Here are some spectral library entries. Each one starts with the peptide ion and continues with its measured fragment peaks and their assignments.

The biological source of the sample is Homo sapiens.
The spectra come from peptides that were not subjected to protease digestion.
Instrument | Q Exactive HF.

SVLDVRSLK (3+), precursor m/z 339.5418
1) m_z:71.086; abundance:726
2) m_z:72.081; abundance:4541; annotation:imm V
3) m_z:74.061; abundance:1511; annotation:y1 2+
4) m_z:81.070; abundance:445
5) m_z:83.086; abundance:697
6) m_z:84.045; abundance:575
7) m_z:84.081; abundance:3376; annotation:imm K-NH3
8) m_z:85.102; abundance:1138
9) m_z:86.097; abundance:9023; annotation:imm L/I
10) m_z:87.056; abundance:991
11) m_z:93.713; abundance:373
12) m_z:97.101; abundance:965
13) m_z:102.091; abundance:382
14) m_z:104.071; abundance:382
15) m_z:110.071; abundance:493
16) m_z:111.117; abundance:498
17) m_z:114.092; abundance:1401
18) m_z:120.081; abundance:1855
19) m_z:121.029; abundance:786
20) m_z:121.065; abundance:370
21) m_z:123.117; abundance:1390
22) m_z:129.102; abundance:1920; annotation:y1-H2O
23) m_z:130.086; abundance:2373; annotation:y1-NH3
24) m_z:135.684; abundance:330
25) m_z:143.094; abundance:798
26) m_z:147.113; abundance:1393; annotation:y1
27) m_z:159.113; abundance:10000; annotation:a2
28) m_z:165.090; abundance:360
29) m_z:177.055; abundance:657
30) m_z:185.165; abundance:608
31) m_z:187.108; abundance:1320; annotation:b2
32) m_z:201.124; abundance:650; annotation:internal-SL
33) m_z:202.107; abundance:1271
34) m_z:229.120; abundance:341; annotation:internal-LD
35) m_z:231.119; abundance:739
36) m_z:242.023; abundance:858
37) m_z:245.067; abundance:373
38) m_z:253.166; abundance:337
39) m_z:254.082; abundance:310
40) m_z:254.910; abundance:1222
41) m_z:258.977; abundance:493
42) m_z:260.033; abundance:1350
43) m_z:272.922; abundance:674
44) m_z:301.703; abundance:1243; annotation:y5 2+
45) m_z:301.998; abundance:319
46) m_z:302.199; abundance:624
47) m_z:316.063; abundance:377
48) m_z:359.215; abundance:507; annotation:y6 2+
49) m_z:415.760; abundance:481; annotation:y7 2+
50) m_z:428.298; abundance:556
51) m_z:456.291; abundance:610; annotation:y8-H2O 2+
52) m_z:474.303; abundance:701
53) m_z:486.374; abundance:350
54) m_z:512.260; abundance:357
55) m_z:543.334; abundance:389
56) m_z:571.320; abundance:418
57) m_z:584.379; abundance:397; annotation:y5-H2O
58) m_z:589.327; abundance:524
59) m_z:602.399; abundance:1506; annotation:y5
60) m_z:717.421; abundance:1086; annotation:y6
61) m_z:768.842; abundance:375
62) m_z:777.909; abundance:367
Confidence: 0.95